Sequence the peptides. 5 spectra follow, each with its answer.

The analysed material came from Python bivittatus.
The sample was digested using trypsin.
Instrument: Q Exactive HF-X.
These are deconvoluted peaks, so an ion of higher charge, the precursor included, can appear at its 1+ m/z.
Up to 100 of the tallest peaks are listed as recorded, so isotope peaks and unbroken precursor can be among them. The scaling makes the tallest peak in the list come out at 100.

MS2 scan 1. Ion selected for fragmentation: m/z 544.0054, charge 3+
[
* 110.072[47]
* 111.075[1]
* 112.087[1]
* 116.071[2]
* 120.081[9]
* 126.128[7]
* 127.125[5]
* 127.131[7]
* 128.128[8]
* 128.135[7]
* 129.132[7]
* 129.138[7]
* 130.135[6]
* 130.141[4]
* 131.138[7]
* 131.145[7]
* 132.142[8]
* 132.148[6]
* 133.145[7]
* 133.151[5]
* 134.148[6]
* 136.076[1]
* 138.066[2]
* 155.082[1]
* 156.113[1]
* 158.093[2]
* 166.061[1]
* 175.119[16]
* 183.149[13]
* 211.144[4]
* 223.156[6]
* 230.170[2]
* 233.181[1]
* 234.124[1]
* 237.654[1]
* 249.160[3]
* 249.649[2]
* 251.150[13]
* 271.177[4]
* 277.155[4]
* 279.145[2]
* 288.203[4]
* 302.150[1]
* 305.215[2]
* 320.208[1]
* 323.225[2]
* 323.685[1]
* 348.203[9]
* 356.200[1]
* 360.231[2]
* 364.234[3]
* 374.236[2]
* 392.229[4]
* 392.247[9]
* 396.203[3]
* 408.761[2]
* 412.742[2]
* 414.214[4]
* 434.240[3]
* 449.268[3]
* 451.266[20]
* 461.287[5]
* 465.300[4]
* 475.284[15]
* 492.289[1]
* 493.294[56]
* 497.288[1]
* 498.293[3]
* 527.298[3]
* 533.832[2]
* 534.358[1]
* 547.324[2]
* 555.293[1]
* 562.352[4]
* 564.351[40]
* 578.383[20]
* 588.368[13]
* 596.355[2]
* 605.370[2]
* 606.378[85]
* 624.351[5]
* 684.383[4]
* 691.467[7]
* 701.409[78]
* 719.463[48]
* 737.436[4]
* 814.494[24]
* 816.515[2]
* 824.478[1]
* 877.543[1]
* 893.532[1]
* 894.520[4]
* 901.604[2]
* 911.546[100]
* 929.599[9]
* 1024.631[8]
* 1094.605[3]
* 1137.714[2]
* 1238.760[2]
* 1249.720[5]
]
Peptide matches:
  [TMTpro]-STLLPLHLYIR (0.99)
Molecular formula: C71[13C]7H129N17[15N]2O18
Monoisotopic mass: 1628.9939 Da
Precursor mass error: +0.3 ppm
Explained intensity: 91%
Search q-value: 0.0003
Species: Python bivittatus
Peak labels: 911.546 is y7 | 606.378 is b3 | 701.409 is y5 | 493.294 is b2 | 719.463 is b4 | 110.072 is immonium H | 564.351 is y4 | 814.494 is y6 | 451.266 is y3 | 578.383 is a3 | 175.119 is y1 | 475.284 is b2-H2O | 183.149 is LP-CO internal | 251.150 is LH internal | 588.368 is b3-H2O | 348.203 is PLH internal | 392.247 is b1 | 929.599 is b6 | 1024.631 is y8 | 128.128 is tag reporter | 132.142 is tag reporter | 126.128 is tag reporter | 131.145 is tag reporter | 131.138 is tag reporter | 128.135 is tag reporter | 127.131 is tag reporter | 691.467 is a4 | 129.138 is tag reporter | 129.132 is tag reporter | 133.145 is tag reporter | 223.156 is LH-CO internal | 132.148 is tag reporter | 134.148 is tag reporter | 130.135 is tag reporter | 127.125 is tag reporter | 461.287 is LPLH internal | 624.351 is PLHLY internal | 133.151 is tag reporter | 737.436 is PLHLYI internal | 894.520 is y7-NH3 | 130.141 is tag reporter | 277.155 is LY internal | 684.383 is y5-NH3 | 288.203 is y2 | 211.144 is LP internal | 271.177 is y2-NH3 | 414.214 is HLY internal | 465.300 is a2 | 364.234 is LHL internal | 249.160 is LY-CO internal | 527.298 is LHLY internal | 434.240 is y3-NH3 | 1238.760 is y10 | 547.324 is y4-NH3 | 305.215 is tag ion | 158.093 is y1-NH3 | 1137.714 is y9 | 901.604 is a6 | 533.832 is b7++ | 816.515 is b5 | 111.075 is immonium H iso1 | 136.076 is immonium Y | 112.087 is immonium R-NH3

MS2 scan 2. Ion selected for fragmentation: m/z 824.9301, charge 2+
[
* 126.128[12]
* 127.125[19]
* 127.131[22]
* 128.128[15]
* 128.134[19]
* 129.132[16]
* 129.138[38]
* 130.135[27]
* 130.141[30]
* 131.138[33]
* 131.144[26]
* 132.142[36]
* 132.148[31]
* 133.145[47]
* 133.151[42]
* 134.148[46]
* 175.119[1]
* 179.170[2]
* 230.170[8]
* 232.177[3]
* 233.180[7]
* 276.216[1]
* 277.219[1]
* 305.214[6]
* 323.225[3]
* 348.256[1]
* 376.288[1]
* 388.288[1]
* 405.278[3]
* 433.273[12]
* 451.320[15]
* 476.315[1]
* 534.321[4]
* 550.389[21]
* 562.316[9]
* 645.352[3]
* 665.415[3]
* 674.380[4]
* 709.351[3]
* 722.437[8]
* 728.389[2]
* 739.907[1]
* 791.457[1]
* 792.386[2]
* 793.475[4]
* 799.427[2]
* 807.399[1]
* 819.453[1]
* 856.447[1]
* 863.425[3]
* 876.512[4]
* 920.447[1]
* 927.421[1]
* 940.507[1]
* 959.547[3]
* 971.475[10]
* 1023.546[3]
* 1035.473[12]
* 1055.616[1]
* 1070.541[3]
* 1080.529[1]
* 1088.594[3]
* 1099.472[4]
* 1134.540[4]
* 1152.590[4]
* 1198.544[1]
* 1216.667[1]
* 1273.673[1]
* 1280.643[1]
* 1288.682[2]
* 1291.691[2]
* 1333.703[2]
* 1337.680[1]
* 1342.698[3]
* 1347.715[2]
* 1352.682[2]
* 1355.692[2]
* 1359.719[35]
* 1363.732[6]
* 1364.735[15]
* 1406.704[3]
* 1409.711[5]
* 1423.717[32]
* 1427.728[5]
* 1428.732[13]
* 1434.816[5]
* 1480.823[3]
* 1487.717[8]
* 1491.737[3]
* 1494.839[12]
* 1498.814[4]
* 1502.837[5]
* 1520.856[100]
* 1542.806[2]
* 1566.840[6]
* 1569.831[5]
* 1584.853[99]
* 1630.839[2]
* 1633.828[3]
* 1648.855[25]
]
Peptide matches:
  [TMTpro]-QEM[Oxidation]M[Oxidation]AGDVK[TMTpro] (0.90)
Molecular formula: C56[13C]14H119N13[15N]4O23S2
Monoisotopic mass: 1647.8457 Da
Precursor mass error: -0.0 ppm
Explained intensity: 57%
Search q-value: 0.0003
Species: Python bivittatus
Peak labels: 133.145 is tag reporter | 134.148 is tag reporter | 133.151 is tag reporter | 129.138 is tag reporter | 132.142 is tag reporter | 131.138 is tag reporter | 132.148 is tag reporter | 130.141 is tag reporter | 130.135 is tag reporter | 131.144 is tag reporter | 1648.855 is precursor | 127.131 is tag reporter | 550.389 is y2 | 127.125 is tag reporter | 128.134 is tag reporter | 129.132 is tag reporter | 128.128 is tag reporter | 451.320 is y1 | 1035.473 is b7-CH4SO | 433.273 is b1 | 126.128 is tag reporter | 562.316 is b2 | 722.437 is y4 | 305.214 is tag ion | 1134.540 is b8-CH4SO | 876.512 is y6-CH4SO | 793.475 is y5 | 534.321 is a2 | 1099.472 is b7 | 1152.590 is y8-CH4SO | 1023.546 is y7-CH4SO | 863.425 is b5-CH4SO | 405.278 is a1 | 645.352 is b3-CH4SO | 709.351 is b3 | 665.415 is y3 | 792.386 is b4-CH4SO | 940.507 is y6 | 920.447 is b6-CH4SO | 1198.544 is b8 | 927.421 is b5

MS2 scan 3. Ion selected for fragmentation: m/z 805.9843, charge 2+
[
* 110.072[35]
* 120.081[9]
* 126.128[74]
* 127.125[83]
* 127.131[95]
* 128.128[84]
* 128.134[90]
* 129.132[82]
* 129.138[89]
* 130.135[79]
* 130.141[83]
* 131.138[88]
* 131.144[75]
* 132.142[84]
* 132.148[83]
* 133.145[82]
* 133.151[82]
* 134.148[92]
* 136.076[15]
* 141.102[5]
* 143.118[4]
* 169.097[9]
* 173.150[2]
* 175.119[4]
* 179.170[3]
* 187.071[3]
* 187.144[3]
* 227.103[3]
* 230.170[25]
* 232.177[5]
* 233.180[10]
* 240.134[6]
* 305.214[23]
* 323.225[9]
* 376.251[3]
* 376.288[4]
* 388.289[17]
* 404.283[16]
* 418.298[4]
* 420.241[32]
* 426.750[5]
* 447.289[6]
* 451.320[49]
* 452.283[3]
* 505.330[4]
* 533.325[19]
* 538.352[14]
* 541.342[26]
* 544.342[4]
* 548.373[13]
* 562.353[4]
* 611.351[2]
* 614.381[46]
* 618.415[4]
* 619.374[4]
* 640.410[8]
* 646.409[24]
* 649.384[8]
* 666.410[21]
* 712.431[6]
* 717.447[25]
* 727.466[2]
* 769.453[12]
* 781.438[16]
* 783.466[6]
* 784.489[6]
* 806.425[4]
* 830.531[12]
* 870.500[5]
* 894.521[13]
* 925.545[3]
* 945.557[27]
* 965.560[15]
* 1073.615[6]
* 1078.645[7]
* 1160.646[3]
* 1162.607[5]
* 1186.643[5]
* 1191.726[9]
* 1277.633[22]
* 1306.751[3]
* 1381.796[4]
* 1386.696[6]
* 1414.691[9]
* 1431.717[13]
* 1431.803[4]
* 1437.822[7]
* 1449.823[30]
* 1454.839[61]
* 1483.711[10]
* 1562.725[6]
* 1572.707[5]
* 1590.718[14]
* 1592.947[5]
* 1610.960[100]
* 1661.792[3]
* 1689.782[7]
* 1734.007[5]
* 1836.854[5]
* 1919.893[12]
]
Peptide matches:
  [TMTpro]-DLLALDQSK[TMTpro] (0.99)
Molecular formula: C59[13C]14H125N13[15N]4O22
Monoisotopic mass: 1609.9536 Da
Precursor mass error: +0.3 ppm
Explained intensity: 75%
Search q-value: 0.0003
Species: Python bivittatus
Peak labels: 1610.960 is precursor | 127.131 is tag reporter | 134.148 is tag reporter | 128.134 is tag reporter | 129.138 is tag reporter | 131.138 is tag reporter | 128.128 is tag reporter | 132.142 is tag reporter | 127.125 is tag reporter | 130.141 is tag reporter | 132.148 is tag reporter | 129.132 is tag reporter | 133.145 is tag reporter | 133.151 is tag reporter | 130.135 is tag reporter | 131.144 is tag reporter | 126.128 is tag reporter | 451.320 is y1 | 420.241 is b1 | 945.557 is b6 | 717.447 is b4 | 646.409 is b3 | 305.214 is tag ion | 666.410 is y3 | 533.325 is b2 | 781.438 is y4 | 965.560 is y6 | 538.352 is y2 | 894.521 is y5 | 830.531 is b5 | 1191.726 is y8 | 649.384 is y3-NH3 | 1078.645 is y7 | 1073.615 is b7 | 505.330 is a2 | 618.415 is a3 | 1160.646 is b8

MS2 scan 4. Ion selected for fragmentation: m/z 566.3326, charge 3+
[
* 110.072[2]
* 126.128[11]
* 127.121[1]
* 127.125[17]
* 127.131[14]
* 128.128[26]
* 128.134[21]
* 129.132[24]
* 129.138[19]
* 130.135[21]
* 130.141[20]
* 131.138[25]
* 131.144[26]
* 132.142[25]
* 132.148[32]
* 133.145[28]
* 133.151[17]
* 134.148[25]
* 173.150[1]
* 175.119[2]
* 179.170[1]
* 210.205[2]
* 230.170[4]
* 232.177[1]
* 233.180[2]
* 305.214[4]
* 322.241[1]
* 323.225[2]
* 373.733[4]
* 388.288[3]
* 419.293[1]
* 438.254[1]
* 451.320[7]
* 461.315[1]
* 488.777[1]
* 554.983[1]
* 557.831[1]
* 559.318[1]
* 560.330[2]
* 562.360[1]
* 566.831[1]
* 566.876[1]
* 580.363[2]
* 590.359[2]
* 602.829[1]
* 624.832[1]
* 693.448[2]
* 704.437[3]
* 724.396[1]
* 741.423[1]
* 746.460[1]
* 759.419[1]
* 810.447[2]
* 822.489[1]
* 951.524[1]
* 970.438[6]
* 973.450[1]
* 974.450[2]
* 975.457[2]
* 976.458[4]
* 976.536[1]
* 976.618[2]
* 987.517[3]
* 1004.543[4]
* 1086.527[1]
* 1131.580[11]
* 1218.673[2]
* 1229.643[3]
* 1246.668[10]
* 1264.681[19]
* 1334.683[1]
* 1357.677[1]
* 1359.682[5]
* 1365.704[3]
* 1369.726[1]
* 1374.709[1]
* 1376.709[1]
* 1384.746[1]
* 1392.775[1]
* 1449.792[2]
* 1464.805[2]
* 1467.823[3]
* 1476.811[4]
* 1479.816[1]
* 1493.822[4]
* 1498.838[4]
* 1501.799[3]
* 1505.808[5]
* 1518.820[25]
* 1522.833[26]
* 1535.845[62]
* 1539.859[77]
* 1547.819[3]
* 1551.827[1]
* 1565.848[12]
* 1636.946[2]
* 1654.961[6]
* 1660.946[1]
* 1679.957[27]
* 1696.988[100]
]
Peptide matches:
  [TMTpro]-REREEIEK[TMTpro] (0.90)
Molecular formula: C60[13C]14H127N17[15N]4O23
Monoisotopic mass: 1695.9765 Da
Precursor mass error: -0.3 ppm
Explained intensity: 57%
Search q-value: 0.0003
Species: Python bivittatus
Peak labels: 1696.988 is precursor | 132.148 is tag reporter | 133.145 is tag reporter | 131.144 is tag reporter | 128.128 is tag reporter | 134.148 is tag reporter | 132.142 is tag reporter | 131.138 is tag reporter | 129.132 is tag reporter | 128.134 is tag reporter | 130.135 is tag reporter | 130.141 is tag reporter | 129.138 is tag reporter | 133.151 is tag reporter | 127.125 is tag reporter | 127.131 is tag reporter | 126.128 is tag reporter | 1246.668 is b7 | 451.320 is y1 | 1004.543 is b5 | 305.214 is tag ion | 373.733 is b3++ | 1229.643 is b7-NH3 | 987.517 is b5-NH3 | 1218.673 is y7-H2O | 580.363 is y2 | 693.448 is y3 | 560.330 is precursor-H2O+++ | 590.359 is b2 | 951.524 is y5 | 559.318 is b6++ | 438.254 is b4++ | 822.489 is y4 | 562.360 is a2 | 461.315 is b1 | 127.121 is tag reporter | 746.460 is b3

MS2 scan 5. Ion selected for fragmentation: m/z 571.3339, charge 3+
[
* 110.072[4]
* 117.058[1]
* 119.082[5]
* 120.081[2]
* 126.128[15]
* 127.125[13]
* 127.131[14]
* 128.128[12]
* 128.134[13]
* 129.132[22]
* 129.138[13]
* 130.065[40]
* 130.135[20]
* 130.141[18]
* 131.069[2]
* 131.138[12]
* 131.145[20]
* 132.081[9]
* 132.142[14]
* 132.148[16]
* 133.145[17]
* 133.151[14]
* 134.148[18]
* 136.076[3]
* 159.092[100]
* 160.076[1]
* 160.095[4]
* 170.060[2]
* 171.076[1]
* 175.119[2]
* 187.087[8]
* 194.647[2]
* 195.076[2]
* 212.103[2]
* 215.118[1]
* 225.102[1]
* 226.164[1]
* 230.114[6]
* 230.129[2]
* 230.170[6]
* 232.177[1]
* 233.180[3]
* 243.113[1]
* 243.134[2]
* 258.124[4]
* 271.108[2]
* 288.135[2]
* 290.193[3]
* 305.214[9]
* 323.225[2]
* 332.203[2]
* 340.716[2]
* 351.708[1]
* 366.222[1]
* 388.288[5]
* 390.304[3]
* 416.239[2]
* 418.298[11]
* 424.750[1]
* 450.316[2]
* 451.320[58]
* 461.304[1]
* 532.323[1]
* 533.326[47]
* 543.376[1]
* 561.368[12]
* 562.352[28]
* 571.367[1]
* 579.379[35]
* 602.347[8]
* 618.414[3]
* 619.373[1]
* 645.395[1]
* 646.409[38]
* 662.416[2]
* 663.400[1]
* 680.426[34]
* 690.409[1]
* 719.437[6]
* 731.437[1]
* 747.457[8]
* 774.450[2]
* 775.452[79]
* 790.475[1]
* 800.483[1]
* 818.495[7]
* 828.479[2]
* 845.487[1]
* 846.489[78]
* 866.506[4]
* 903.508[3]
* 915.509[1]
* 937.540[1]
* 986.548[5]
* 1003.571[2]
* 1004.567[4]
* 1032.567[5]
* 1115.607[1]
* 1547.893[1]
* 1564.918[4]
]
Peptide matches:
  [TMTpro]-LDLEAWTQK[TMTpro] (0.99)
Molecular formula: C66[13C]14H128N14[15N]4O22
Monoisotopic mass: 1710.9802 Da
Precursor mass error: -0.2 ppm
Explained intensity: 84%
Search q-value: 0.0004
Species: Python bivittatus
Peak labels: 159.092 is immonium W | 775.452 is b4 | 846.489 is b5 | 451.320 is y1 | 533.326 is b2 | 646.409 is b3 | 579.379 is y2 | 680.426 is y3 | 562.352 is y2-NH3 | 129.132 is tag reporter | 131.145 is tag reporter | 130.135 is tag reporter | 134.148 is tag reporter | 130.141 is tag reporter | 133.145 is tag reporter | 132.148 is tag reporter | 126.128 is tag reporter | 127.131 is tag reporter | 132.142 is tag reporter | 133.151 is tag reporter | 127.125 is tag reporter | 128.134 is tag reporter | 129.138 is tag reporter | 561.368 is y2-H2O | 131.138 is tag reporter | 128.128 is tag reporter | 418.298 is b1 | 305.214 is tag ion | 747.457 is a4 | 818.495 is a5 | 230.114 is TQ internal | 1032.567 is b6 | 160.095 is immonium W iso1 | 1004.567 is a6 | 866.506 is y4 | 258.124 is AW internal | 618.414 is a3 | 390.304 is a1 | 290.193 is y2++ | 230.129 is AW-CO internal | 212.103 is TQ-H2O internal | 828.479 is b5-H2O | 340.716 is y3++ | 662.416 is y3-H2O | 243.134 is LE internal | 288.135 is WT internal | 332.203 is y3-NH3++ | 424.750 is y4-H2O++ | 1115.607 is b7-H2O | 226.164 is y1++ | 937.540 is y5 | 663.400 is y3-NH3